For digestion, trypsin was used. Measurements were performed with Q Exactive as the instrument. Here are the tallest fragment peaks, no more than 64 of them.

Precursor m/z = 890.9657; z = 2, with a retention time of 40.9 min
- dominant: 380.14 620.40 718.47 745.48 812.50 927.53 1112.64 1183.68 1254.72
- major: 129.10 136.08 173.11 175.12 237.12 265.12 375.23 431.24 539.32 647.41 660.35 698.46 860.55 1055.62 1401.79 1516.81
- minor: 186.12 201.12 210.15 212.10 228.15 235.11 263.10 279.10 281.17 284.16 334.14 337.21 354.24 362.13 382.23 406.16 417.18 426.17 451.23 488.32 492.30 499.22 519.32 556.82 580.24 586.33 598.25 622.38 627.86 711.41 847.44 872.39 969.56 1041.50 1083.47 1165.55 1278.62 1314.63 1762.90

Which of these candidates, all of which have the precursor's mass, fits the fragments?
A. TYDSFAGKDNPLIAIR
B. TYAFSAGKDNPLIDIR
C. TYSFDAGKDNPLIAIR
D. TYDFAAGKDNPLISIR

The peptide is TYDFAAGKDNPLISIR (D). Series b and y, matched ions: 5 for A, 3 for B, 4 for C and 18 for D.

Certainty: confident
Peak labels: 136.08 is Y immonium; 175.12 is y1; 186.12 is internal-GK; 201.12 is internal-IS; 212.10 is internal-NP; 235.11 is internal-DF-CO; 237.12 is a2; 263.10 is internal-DF; 265.12 is b2; 279.10 is internal-YD; 334.14 is internal-DFA; 362.13 is b3-H2O; 375.23 is y3; 380.14 is b3; 426.17 is internal-YDF; 488.32 is y4; 556.82 is y10 2+; 580.24 is b5-H2O; 598.25 is b5; 627.86 is y12 2+; 698.46 is y6; 812.50 is y7; 927.53 is y8; 1055.62 is y9; 1083.47 is b10; 1112.64 is y10; 1183.68 is y11; 1254.72 is y12; 1401.79 is y13; 1516.81 is y14